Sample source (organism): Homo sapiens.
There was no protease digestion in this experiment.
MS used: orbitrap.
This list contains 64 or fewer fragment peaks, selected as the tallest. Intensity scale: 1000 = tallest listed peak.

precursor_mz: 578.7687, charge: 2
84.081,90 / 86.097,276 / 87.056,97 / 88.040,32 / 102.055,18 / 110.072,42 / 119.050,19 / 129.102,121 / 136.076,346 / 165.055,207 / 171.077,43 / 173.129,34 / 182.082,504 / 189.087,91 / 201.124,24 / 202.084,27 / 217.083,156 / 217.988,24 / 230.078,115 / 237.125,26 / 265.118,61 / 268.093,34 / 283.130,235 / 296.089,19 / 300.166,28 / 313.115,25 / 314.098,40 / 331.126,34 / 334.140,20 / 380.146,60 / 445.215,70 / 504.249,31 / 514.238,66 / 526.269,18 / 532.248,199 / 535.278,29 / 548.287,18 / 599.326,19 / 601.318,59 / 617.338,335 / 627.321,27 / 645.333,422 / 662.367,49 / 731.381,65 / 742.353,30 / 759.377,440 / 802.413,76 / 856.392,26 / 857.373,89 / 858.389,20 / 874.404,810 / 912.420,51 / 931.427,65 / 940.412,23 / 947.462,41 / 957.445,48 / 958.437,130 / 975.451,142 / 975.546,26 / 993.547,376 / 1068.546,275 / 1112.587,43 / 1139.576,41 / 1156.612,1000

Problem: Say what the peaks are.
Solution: immonium L/I (86.097), immonium N (87.056), immonium D (88.040), immonium Y (136.076), int SL-CO (173.129), y1 (182.082), int DT-CO (189.087), int SL (201.124), int ND-CO (202.084), int DT (217.083), int ND (230.078), y2-H2O (265.118), y2 (283.130), int NDT-H2O (313.115), int NDT (331.126), y3-H2O (380.146), b5 (445.215), b6-H2O (514.238), b6 (532.248), a7 (617.338), b7-H2O (627.321), b7 (645.333), a8 (731.381), b8-NH3 (742.353), b8 (759.377), b9-H2O (856.392), b9-NH3 (857.373), b9 (874.404), a10 (947.462), b10-H2O (957.445), b10 (975.451)

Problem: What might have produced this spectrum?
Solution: GSRGSSLNDTY
Assignment confidence: confident, 99%
Other contenders: none

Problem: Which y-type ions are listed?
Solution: y1 and y2.

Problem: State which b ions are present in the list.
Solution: b5, b6, b7, b8, b9 and b10.

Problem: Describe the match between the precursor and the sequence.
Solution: Calculation gives m/z 578.7651, hence an error of +6.2 ppm.

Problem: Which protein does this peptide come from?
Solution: E3 ubiquitin-protein ligase MARCHF7 (MARCHF7, Q9H992), residues 27 to 37.